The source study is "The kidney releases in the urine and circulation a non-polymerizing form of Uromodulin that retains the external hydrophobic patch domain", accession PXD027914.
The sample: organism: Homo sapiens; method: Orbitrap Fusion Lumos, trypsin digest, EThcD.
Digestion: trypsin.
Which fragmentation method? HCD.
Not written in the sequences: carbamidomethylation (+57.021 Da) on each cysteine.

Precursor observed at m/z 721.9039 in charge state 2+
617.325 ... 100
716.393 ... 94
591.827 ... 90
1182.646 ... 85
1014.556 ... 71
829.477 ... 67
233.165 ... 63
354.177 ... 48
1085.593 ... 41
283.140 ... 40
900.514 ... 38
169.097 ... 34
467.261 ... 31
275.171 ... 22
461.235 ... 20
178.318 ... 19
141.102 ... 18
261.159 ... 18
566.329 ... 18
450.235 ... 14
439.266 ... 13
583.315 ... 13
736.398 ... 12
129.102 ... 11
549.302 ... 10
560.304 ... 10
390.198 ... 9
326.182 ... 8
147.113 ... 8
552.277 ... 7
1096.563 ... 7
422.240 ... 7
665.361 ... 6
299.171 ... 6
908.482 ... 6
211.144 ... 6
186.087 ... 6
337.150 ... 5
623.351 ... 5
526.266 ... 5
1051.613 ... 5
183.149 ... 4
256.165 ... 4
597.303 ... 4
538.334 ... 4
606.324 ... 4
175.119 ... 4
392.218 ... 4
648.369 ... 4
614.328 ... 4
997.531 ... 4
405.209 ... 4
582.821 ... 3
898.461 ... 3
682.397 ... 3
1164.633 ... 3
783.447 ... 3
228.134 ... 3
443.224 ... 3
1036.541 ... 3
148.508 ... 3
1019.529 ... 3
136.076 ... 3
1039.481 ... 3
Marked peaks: 147.113 y1+; 275.171 y3+; 390.198 y4+; 461.235 y5+; 560.304 y6+; 617.325 y7+; 716.393 y8+; 829.477 y9+; 900.514 y10+; 1014.556 y11+; 1085.593 y12+; 1182.646 y13+; 591.827 y13++; 648.369 y14++; 261.159 b2+; 614.328 b6+; 129.102 y1-H2O+; 443.224 y5-H2O+; 997.531 y11-NH3+; 1164.633 y13-H2O+; 582.821 y13-H2O++; 583.315 y13-NH3++; 526.266 b5-NH3+; 597.303 b6-NH3+; 233.165 a2+; 141.102 int PA-CO; 169.097 int PA; 183.149 int LP-CO; 186.087 int AN; 211.144 int LP; 228.134 int GVA; 256.165 int VGV; 283.140 int PAN; 299.171 int NAL; 354.177 int PANA; 467.261 int PANAL; 566.329 int PANALV
Putative peptide: FLPANALVGVADGAK
Chance of being right: 99%
Modifications: none
Formula: C66H107N17O19
Mass error: +0.2 ppm
Backbone bonds with an ion: 13 of 14
Measured neutral mass: 1441.793 Da
Residues whose order the peaks leave open: G13-A14